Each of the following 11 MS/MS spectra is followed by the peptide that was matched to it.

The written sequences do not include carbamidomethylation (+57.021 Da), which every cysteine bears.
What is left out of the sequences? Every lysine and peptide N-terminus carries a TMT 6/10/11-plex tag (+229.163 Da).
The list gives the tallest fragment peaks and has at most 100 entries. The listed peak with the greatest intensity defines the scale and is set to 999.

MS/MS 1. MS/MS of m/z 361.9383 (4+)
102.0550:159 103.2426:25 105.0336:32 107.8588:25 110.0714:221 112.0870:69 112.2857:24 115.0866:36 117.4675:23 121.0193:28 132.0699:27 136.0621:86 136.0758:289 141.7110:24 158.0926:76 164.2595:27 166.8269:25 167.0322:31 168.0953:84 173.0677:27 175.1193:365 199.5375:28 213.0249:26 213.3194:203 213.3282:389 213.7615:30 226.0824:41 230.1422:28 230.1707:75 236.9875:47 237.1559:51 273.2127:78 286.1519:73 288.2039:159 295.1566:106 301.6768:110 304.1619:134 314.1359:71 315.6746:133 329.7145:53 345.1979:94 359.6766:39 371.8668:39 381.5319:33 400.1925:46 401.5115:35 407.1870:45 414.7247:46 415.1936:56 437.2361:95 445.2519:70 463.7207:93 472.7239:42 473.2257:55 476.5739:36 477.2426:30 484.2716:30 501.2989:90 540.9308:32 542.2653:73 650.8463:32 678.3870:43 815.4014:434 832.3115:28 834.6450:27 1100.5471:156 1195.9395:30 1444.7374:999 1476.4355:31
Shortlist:
#1 DREPEREER (confidence 99%)
Peak assignments: 1444.7374 precursor | 815.4014 y(6) | 175.1193 y(1) | 102.0550 imm. E | 1100.5471 y(8) | 304.1619 y(2) | 315.6746 b(3)²⁺ | 295.1566 y(4)²⁺ | 345.1979 b(1) | 463.7207 y(7)-H2O²⁺ | 501.2989 b(2) | 158.0926 y(1)-NH3 | 230.1707 cleaved tag | 286.1519 y(2)-H2O | 542.2653 y(8)-NH3²⁺ | 112.0870 imm. R-NH3 | 415.1936 y(3)-H2O | 472.7239 y(7)²⁺ | 359.6766 y(5)²⁺ | 484.2716 b(2)-NH3

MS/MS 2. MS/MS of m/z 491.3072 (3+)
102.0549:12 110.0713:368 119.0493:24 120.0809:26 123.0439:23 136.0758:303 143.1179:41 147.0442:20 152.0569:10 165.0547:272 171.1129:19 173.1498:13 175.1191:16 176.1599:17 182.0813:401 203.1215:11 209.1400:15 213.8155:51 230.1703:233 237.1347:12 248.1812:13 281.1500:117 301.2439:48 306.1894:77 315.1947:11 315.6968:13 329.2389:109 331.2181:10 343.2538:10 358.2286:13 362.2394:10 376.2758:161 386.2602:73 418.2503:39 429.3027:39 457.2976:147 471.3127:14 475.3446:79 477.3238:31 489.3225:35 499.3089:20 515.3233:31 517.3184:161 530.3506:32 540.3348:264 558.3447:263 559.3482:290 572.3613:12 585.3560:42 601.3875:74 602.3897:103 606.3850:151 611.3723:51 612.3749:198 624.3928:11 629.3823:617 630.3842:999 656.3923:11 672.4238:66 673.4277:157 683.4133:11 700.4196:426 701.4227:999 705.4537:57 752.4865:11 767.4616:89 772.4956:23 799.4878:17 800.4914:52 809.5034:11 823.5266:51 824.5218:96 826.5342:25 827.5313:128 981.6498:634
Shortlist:
#1 TSVLHVMVK (confidence 90%)
Peak assignments: 110.0713 imm. H | 230.1703 cleaved tag | 376.2758 y(1) | 517.3184 b(3) | 606.3850 y(3) | 767.4616 b(5) | 475.3446 y(2) | 705.4537 y(4) | 418.2503 b(2) | 489.3225 a(3) | 499.3089 b(3)-H2O | 331.2181 b(1)

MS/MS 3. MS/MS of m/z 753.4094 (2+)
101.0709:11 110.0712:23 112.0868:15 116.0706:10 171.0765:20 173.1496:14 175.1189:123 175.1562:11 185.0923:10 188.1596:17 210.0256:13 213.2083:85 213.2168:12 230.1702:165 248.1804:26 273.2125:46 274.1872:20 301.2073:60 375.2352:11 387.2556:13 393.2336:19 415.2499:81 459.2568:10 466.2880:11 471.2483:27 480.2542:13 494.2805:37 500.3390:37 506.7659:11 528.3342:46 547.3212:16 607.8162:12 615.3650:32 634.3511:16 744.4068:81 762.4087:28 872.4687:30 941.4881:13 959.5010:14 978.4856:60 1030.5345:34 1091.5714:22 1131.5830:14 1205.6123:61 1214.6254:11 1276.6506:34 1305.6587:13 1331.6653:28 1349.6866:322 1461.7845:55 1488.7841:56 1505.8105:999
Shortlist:
#1 ANISEQSATTVR (confidence 99%)
Peak assignments: 1505.8105 precursor | 230.1702 cleaved tag | 175.1189 y(1) | 415.2499 b(2) | 744.4068 b(5) | 1205.6123 y(11) | 301.2073 b(1) | 978.4856 y(9) | 273.2125 a(1) | 528.3342 b(3) | 500.3390 a(3) | 1030.5345 b(8) | 615.3650 b(4) | 872.4687 b(6) | 762.4087 y(7) | 1091.5714 y(10) | 274.1872 y(2) | 547.3212 y(5) | 634.3511 y(6) | 112.0868 imm. R-NH3 | 1131.5830 b(9) | 959.5010 b(7) | 387.2556 a(2) | 941.4881 b(7)-H2O | 1214.6254 b(10)-H2O | 375.2352 y(3) | 101.0709 imm. Q | 459.2568 y(4)-NH3

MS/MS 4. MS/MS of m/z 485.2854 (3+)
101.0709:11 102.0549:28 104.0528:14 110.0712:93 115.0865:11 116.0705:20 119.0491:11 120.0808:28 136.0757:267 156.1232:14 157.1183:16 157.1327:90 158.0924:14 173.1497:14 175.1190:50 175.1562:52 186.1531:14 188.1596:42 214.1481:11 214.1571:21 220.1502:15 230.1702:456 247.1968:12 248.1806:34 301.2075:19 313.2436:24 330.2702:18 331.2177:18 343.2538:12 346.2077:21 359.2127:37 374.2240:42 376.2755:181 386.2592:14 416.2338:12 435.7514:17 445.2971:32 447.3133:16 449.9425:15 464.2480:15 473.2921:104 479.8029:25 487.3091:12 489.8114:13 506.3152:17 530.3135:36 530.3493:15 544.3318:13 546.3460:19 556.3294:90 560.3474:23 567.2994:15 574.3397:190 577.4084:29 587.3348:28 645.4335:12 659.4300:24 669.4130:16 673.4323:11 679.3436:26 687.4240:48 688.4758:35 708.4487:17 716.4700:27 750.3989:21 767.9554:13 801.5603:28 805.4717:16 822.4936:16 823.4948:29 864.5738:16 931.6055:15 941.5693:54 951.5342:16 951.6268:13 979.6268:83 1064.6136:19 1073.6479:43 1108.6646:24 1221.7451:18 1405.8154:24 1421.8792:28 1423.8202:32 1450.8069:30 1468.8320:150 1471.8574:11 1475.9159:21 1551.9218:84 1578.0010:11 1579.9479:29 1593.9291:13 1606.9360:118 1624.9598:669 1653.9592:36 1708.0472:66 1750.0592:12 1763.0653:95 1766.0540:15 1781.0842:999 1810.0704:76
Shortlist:
#1 GSVTIYNNK (confidence 98%)
Peak assignments: 230.1702 cleaved tag | 136.0757 imm. Y | 574.3397 b(4) | 376.2755 y(1) | 473.2921 b(3) | 556.3294 b(4)-H2O | 687.4240 b(5) | 374.2240 b(2) | 445.2971 a(3) | 587.3348 y(3)-NH3 | 659.4300 a(5) | 750.3989 y(4)-NH3 | 546.3460 a(4) | 669.4130 b(5)-H2O

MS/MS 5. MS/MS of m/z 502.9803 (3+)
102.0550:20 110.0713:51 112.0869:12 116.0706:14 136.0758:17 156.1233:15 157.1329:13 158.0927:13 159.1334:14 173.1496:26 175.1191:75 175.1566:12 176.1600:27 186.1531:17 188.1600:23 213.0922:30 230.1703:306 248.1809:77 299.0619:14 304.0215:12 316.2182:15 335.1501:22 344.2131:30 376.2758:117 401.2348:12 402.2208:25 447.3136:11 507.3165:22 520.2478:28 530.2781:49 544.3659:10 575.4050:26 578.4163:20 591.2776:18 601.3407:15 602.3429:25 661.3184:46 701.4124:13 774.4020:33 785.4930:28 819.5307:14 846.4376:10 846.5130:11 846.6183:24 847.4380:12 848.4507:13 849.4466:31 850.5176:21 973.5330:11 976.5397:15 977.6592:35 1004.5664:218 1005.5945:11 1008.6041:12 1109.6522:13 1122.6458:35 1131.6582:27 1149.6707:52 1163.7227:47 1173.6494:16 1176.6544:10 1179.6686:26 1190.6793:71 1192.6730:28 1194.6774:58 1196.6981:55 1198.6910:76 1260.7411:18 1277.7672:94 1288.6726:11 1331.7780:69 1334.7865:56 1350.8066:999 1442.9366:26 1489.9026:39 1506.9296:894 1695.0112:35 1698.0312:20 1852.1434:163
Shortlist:
#1 NGEMIKK (confidence 90%)
Peak assignments: 1506.9296 precursor | 230.1703 cleaved tag | 376.2758 y(1) | 530.2781 b(3) | 1163.7227 y(6) | 661.3184 b(4) | 977.6592 y(4) | 774.4020 b(5) | 344.2131 b(1) | 1131.6582 b(6) | 846.6183 y(3) | 102.0550 imm. E | 316.2182 a(1) | 401.2348 b(2)

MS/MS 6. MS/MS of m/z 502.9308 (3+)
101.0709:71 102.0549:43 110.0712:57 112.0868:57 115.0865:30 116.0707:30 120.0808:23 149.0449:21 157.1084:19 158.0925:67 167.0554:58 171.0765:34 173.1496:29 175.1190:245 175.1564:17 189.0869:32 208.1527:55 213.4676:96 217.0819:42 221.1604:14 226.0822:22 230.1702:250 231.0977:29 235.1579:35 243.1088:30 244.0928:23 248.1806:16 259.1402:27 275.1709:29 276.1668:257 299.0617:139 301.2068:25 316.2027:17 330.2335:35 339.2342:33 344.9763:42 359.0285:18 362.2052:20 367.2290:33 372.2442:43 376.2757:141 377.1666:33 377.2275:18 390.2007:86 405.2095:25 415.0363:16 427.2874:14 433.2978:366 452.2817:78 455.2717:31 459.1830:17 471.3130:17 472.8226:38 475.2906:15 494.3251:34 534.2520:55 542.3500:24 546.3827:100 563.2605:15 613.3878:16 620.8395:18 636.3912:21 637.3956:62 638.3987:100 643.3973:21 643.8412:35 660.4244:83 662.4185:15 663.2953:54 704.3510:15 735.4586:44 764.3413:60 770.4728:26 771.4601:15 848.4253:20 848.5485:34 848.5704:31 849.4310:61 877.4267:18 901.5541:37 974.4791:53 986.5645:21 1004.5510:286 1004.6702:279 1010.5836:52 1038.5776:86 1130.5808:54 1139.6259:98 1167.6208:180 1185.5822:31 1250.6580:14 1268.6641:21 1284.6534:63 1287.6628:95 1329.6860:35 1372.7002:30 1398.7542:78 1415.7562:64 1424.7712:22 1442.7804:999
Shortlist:
#1 M(ox)RPLTEEETR (confidence 90%)
Peak assignments: 276.1668 y(2) | 230.1702 cleaved tag | 175.1190 y(1) | 1167.6208 b(8)-CH4SO | 1038.5776 b(7)-CH4SO | 158.0925 y(1)-NH3 | 764.3413 y(6) | 112.0868 imm. R-NH3 | 534.2520 y(4) | 1130.5808 y(9) | 663.2953 y(5) | 974.4791 y(8) | 102.0549 imm. E | 259.1402 y(2)-NH3 | 405.2095 y(3) | 1268.6641 b(9)-CH4SO | 157.1084 y(1)-H2O | 877.4267 y(7)

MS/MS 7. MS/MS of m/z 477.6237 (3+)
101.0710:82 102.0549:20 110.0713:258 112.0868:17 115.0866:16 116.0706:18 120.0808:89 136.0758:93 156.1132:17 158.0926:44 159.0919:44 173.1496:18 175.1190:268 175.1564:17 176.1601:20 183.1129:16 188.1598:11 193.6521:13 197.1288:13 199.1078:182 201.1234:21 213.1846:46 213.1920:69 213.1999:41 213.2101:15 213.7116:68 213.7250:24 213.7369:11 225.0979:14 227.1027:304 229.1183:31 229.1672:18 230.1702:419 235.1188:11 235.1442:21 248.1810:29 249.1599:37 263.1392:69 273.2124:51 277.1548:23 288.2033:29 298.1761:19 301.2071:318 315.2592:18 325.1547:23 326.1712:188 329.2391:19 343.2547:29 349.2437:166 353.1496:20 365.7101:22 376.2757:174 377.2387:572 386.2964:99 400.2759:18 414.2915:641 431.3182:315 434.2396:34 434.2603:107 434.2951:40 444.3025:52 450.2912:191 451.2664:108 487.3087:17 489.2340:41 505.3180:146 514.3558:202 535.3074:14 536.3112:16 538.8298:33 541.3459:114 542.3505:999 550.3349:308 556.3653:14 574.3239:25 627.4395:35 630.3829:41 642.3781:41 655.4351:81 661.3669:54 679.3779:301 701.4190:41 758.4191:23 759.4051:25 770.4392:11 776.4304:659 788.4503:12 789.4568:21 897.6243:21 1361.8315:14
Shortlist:
#1 ALQIPEVYLR (confidence 99%)
Peak assignments: 542.3505 b(3) | 776.4304 y(6) | 414.2915 b(2) | 230.1702 cleaved tag | 301.2071 b(1) | 550.3349 y(4) | 227.1027 int. PE | 679.3779 y(5) | 175.1190 y(1) | 514.3558 a(3) | 326.1712 int. PEV | 199.1078 int. PE-CO | 451.2664 y(3) | 386.2964 a(2) | 136.0758 imm. Y | 101.0710 imm. Q | 655.4351 b(4) | 263.1392 int. VY | 661.3669 y(5)-H2O | 273.2124 a(1) | 158.0926 y(1)-NH3 | 489.2340 int. PEVY | 249.1599 int. YL-CO | 627.4395 a(4) | 434.2396 y(3)-NH3 | 229.1183 int. EV | 288.2033 y(2) | 759.4051 y(6)-NH3 | 758.4191 y(6)-H2O | 277.1548 int. YL | 201.1234 int. EV-CO | 235.1442 int. VY-CO | 102.0549 imm. E | 112.0868 imm. R-NH3

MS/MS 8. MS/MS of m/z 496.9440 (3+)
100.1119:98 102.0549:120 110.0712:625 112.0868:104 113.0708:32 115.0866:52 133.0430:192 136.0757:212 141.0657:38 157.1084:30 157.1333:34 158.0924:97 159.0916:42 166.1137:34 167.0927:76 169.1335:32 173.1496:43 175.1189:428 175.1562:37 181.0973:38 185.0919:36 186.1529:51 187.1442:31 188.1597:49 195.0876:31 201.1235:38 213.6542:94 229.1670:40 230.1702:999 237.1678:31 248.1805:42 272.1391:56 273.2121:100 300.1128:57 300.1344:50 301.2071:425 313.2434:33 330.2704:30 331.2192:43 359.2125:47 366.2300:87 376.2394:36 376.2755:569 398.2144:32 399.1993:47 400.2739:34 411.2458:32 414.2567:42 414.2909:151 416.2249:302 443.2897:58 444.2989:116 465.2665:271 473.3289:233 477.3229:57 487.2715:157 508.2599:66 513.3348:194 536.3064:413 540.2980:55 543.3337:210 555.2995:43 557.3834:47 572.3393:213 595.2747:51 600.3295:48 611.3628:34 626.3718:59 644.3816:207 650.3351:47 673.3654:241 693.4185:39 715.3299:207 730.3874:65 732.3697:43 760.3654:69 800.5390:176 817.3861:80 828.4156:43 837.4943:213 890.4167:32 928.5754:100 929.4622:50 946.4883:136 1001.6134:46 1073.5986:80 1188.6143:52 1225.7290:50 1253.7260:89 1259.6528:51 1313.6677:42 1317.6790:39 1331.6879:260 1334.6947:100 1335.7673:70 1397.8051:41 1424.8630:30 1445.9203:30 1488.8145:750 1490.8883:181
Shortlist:
#1 ALETICRPSGR (confidence 99%)
Peak assignments: 230.1702 cleaved tag | 1488.8145 precursor | 175.1189 y(1) | 301.2071 b(1) | 416.2249 y(4) | 543.3337 b(3) | 644.3816 b(4) | 715.3299 y(6)-NH3 | 133.0430 imm. C(cam) | 414.2909 b(2) | 946.4883 y(8) | 102.0549 imm. E | 112.0868 imm. R-NH3 | 273.2121 a(1) | 158.0924 y(1)-NH3 | 1073.5986 b(7) | 626.3718 b(4)-H2O | 1188.6143 y(10) | 929.4622 y(8)-NH3 | 399.1993 y(4)-NH3 | 828.4156 y(7)-NH3 | 555.2995 y(5)-NH3 | 398.2144 y(4)-H2O | 157.1084 y(1)-H2O

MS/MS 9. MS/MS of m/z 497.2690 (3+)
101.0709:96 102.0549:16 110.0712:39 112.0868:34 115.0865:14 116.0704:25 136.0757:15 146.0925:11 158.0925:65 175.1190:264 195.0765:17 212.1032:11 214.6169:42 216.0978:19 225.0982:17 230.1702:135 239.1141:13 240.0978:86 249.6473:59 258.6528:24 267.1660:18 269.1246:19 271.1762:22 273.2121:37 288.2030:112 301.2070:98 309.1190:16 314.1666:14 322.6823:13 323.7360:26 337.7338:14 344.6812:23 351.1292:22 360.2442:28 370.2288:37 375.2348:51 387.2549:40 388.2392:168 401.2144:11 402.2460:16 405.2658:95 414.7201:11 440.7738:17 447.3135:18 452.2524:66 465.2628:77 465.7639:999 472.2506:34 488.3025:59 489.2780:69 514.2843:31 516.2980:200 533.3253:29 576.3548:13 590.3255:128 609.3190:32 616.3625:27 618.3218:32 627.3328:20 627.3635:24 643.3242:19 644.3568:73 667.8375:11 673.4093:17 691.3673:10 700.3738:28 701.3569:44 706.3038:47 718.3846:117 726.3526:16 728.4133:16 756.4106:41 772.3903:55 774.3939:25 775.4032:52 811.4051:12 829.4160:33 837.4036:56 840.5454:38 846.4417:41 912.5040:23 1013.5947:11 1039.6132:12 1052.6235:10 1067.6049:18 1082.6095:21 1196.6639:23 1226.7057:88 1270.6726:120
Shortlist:
#1 ASQQQQTNSIR (confidence 99%)
Peak assignments: 175.1190 y(1) | 516.2980 b(3) | 388.2392 b(2) | 230.1702 cleaved tag | 590.3255 y(5) | 718.3846 y(6) | 288.2030 y(2) | 301.2070 b(1) | 101.0709 imm. Q | 644.3568 b(4) | 489.2780 y(4) | 158.0925 y(1)-NH3 | 488.3025 a(3) | 375.2348 y(3) | 701.3569 y(6)-NH3 | 846.4417 y(7) | 273.2121 a(1) | 370.2288 b(2)-H2O | 112.0868 imm. R-NH3 | 472.2506 y(4)-NH3 | 829.4160 y(7)-NH3 | 700.3738 y(6)-H2O | 360.2442 a(2) | 616.3625 a(4) | 271.1762 y(2)-NH3 | 627.3328 b(4)-NH3 | 414.7201 y(7)-H2O²⁺

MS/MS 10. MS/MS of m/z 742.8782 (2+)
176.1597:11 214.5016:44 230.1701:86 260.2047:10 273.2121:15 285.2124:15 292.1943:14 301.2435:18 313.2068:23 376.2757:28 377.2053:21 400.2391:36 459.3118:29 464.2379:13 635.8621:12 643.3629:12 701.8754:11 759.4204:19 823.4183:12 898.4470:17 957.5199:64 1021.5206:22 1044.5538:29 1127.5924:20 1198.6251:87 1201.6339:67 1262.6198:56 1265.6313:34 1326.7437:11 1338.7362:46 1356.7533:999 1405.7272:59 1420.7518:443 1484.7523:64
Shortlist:
#1 M(ox)SPTGNEM(ox)K (confidence 90%)
Peak assignments: 230.1701 cleaved tag | 957.5199 y(7)-CH4SO | 1484.7523 precursor | 400.2391 b(2)-CH4SO | 1044.5538 y(8)-CH4SO | 459.3118 y(2)-CH4SO | 376.2757 y(1) | 1021.5206 y(7) | 377.2053 b(1) | 759.4204 y(5)-CH4SO | 898.4470 b(7)-CH4SO | 464.2379 b(2) | 823.4183 y(5)

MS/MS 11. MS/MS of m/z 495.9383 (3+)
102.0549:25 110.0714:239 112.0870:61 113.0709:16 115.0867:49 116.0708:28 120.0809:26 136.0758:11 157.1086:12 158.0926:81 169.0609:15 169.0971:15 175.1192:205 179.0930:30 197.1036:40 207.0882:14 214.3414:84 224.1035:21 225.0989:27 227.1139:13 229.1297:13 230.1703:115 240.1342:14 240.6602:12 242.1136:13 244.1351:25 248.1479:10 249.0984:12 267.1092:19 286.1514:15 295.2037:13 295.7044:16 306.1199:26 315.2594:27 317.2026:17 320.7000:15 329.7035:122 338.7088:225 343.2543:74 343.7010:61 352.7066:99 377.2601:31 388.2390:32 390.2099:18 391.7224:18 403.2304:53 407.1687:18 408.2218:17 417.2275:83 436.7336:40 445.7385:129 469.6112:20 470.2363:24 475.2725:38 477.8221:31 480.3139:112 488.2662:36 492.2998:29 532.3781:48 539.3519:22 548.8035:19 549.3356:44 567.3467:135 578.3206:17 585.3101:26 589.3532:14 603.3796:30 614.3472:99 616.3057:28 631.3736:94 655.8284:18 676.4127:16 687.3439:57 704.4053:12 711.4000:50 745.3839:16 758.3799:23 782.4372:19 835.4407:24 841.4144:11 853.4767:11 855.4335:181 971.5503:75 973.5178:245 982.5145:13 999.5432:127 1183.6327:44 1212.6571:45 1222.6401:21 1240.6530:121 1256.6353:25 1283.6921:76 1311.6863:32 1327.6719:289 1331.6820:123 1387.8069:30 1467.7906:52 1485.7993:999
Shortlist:
#1 SASRPAAEPSGAR (confidence 99%)
Peak assignments: 1485.7993 precursor | 175.1192 y(1) | 855.4335 y(9) | 999.5432 b(8) | 1240.6530 b(11) | 230.1703 cleaved tag | 614.3472 b(4)-NH3 | 631.3736 b(4) | 158.0926 y(1)-NH3 | 1283.6921 a(12) | 971.5503 a(8) | 112.0870 imm. R-NH3 | 687.3439 y(7) | 711.4000 b(5)-NH3 | 1212.6571 a(11) | 1183.6327 b(10) | 475.2725 b(3) | 1311.6863 b(12) | 388.2390 b(2) | 603.3796 a(4) | 616.3057 y(6) | 585.3101 y(12)²⁺ | 102.0549 imm. E | 244.1351 y(5)²⁺ | 470.2363 y(5)-NH3 | 758.3799 y(8) | 1222.6401 b(11)-H2O | 224.1035 int. PSG-H2O | 782.4372 b(6)-NH3 | 548.8035 b(9)²⁺ | 390.2099 y(4) | 391.7224 b(6)-NH3²⁺ | 317.2026 b(1) | 286.1514 y(3)-NH3 | 240.1342 int. PAA | 229.1297 y(2)-NH3 | 982.5145 b(8)-NH3 | 242.1136 int. PSG | 157.1086 y(1)-H2O | 853.4767 b(7)-NH3

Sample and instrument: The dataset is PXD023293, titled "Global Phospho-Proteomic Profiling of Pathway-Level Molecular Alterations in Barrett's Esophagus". The sample derives from Homo sapiens. enzyme=trypsin. Analysis was carried out on Q Exactive HF-X. Peaks come from MaxQuant's processed lists, in which most multiply charged fragments are given as 1+.